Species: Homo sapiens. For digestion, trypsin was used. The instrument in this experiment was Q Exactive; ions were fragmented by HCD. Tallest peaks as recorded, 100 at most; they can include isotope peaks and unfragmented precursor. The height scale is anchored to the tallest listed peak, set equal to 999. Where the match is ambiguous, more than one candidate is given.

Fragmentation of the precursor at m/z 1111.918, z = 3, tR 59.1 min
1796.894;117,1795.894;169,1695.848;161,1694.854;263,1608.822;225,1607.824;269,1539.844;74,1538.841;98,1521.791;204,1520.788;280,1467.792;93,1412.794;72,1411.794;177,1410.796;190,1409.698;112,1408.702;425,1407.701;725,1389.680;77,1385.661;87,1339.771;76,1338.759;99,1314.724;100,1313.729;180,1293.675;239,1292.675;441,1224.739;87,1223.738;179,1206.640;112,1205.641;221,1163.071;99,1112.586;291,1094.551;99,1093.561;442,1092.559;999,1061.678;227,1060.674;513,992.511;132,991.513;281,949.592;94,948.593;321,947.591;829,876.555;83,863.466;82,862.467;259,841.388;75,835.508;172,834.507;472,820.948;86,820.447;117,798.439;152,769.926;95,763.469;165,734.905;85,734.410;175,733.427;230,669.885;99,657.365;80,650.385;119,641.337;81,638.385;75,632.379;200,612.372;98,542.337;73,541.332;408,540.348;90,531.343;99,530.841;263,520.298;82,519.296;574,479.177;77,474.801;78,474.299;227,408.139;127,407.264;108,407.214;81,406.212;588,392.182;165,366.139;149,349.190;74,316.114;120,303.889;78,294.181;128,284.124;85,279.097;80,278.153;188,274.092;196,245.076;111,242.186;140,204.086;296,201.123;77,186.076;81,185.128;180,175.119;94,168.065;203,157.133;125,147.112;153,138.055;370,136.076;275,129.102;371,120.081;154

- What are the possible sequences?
  AILKDPPVILYDEATSSLDSITEETILGAMK
How sure: 99%
Other candidates: none

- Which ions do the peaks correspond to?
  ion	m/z
y1-H2O	129.102
imm(Y)	136.076
y1	147.112
a2	157.133
b2	185.128
int. SL	201.123
int. LK	242.186
int. DE	245.076
y2	278.153
int. YD	279.097
int. PPV	294.181
int. DEA	316.114
y3	349.190
int. LYD	392.182
y4	406.212
y4+i	407.214
int. PPVI	407.264
int. YDE	408.139
b9^2	474.299
b9^2+i	474.801
int. YDEA	479.177
y5	519.296
y5+i	520.298
b10^2	530.841
b10^2+i	531.343
b5	541.332
b5+i	542.337
b11^2	612.372
y6	632.379
b6	638.385
b12^2	669.885
y7	733.427
b13^2	734.410
b13^2+i	734.905
b14^2	769.926
b15^2	820.447
b15^2+i	820.948
b8	834.507
b8+i	835.508
y8	862.467
y8+i	863.466
b9	947.591
b9+i	948.593
b9+2i	949.592
y9	991.513
y9+i	992.511
b10	1060.674
b10+i	1061.678
y10	1092.559
y10+i	1093.561
y11	1205.641
y11+i	1206.640
b11	1223.738
b11+i	1224.739
y12	1292.675
y12+i	1293.675
b12	1338.759
b12+i	1339.771
y13-H2O	1389.680
y13	1407.701
y13+i	1408.702
y13+2i	1409.698
y14	1520.788
y14+i	1521.791
b14	1538.841
b14+i	1539.844
y15	1607.824
y15+i	1608.822
y16	1694.854
y16+i	1695.848
y17	1795.894
y17+i	1796.894